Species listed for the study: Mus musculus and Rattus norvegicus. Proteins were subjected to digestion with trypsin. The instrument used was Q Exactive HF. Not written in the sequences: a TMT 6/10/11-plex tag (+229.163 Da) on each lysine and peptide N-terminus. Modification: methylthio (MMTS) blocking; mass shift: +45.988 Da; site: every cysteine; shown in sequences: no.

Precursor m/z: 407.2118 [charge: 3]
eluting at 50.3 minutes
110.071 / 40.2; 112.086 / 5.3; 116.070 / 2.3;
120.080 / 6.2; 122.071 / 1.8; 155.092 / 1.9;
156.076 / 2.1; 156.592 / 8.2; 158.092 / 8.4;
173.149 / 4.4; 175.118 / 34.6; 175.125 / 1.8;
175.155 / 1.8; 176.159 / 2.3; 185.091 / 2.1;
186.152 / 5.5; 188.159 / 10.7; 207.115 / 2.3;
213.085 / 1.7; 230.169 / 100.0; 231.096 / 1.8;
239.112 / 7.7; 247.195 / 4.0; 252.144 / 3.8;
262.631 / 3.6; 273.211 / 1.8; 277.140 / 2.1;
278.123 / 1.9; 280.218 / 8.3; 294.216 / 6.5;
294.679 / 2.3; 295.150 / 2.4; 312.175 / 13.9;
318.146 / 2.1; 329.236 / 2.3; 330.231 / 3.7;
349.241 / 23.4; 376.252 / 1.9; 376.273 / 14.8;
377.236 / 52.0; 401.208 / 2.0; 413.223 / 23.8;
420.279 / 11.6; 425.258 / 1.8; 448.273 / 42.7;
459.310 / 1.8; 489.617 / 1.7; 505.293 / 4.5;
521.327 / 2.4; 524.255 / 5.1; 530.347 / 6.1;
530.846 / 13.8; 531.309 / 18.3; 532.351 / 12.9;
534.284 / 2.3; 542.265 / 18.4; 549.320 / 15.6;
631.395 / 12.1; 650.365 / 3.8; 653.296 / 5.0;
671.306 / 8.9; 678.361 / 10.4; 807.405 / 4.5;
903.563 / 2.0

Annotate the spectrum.
175.12 (y1 +R); 312.18 (y2 +H); 156.59 (y2^2); 413.22 (y3 +T); 207.12 (y3^2); 542.27 (y4 +E); 671.31 (y5 +E); 377.24 (b1 +F); 448.27 (b2 +A); 549.32 (b3 +T); 678.36 (b4 +E); 807.41 (b5 +E); 158.09 (y1-17); 295.15 (y2-17); 524.26 (y4-18); 262.63 (y4-18^2); 653.30 (y5-18); 531.31 (b3-18); 349.24 (a1); 420.28 (a2); 521.33 (a3); 650.37 (a4); 401.21 (p-18^3); 213.09 (int. TE-18); 231.10 (int. TE); 239.11 (int. TH); 110.07 (Imm-H); 112.09 (Imm-R-17); 120.08 (Imm-F); 230.17 (intact tag)

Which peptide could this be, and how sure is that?
FATEETHR, probability 99%

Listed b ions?
b1, b2, b3, b4 and b5.

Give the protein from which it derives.
Nitric oxide synthase, inducible (Nos2, Q06518, Rattus norvegicus), residues 846 to 853 (other genes whose proteins hold it: 4).